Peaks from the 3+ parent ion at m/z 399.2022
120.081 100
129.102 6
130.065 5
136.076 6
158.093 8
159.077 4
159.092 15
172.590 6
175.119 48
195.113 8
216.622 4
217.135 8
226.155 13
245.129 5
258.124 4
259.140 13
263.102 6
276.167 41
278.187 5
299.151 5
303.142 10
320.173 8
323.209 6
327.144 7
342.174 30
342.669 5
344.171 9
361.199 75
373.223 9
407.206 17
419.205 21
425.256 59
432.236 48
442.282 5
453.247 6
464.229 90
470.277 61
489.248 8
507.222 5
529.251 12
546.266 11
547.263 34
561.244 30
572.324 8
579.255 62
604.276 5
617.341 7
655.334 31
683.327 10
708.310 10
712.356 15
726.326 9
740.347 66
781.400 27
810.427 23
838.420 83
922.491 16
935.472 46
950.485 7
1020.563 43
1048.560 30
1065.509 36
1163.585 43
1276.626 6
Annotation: 175.119 y1; 276.167 y2; 407.206 y3; 464.229 y4; 579.255 y5; 726.326 y6; 226.155 b2; 323.209 b3; 470.277 b4; 617.341 b5; 158.093 y1-NH3; 259.140 y2-NH3; 561.244 y5-H2O; 708.310 y6-H2O; 453.247 b4-NH3; 442.282 a4; 489.248 int. PPFF; 507.222 int. PFFD; 604.276 int. PPFFD; 120.081 Imm-F
Sequences that fit:
* KPPFFDGMTR (high)
Modified residues: none | Calculated monoisotopic mass: 1194.5856 Da | Mass error: -0.7 ppm | Matched intensity: 37% | Backbone bonds with an ion: 8 of 9 | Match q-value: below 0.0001 | From protein: Cytoplasmic aconitate hydratase (LOC113491646, A0A7E5V8A9) | Stretches of unproven order: K1-P2

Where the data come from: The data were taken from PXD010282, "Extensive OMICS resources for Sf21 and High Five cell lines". Species in the dataset: Spodoptera frugiperda and Trichoplusia ni. Experimental condition: strain: High Five; material: cells; extract: tryptic peptides, high pH reversed-phase prefractionated; method: MaxQuant Andromeda peak list, HCD FTMS. Enzyme used for proteolysis: trypsin. The peak lists were processed by MaxQuant, which moves fragments of known charge to their 1+ m/z.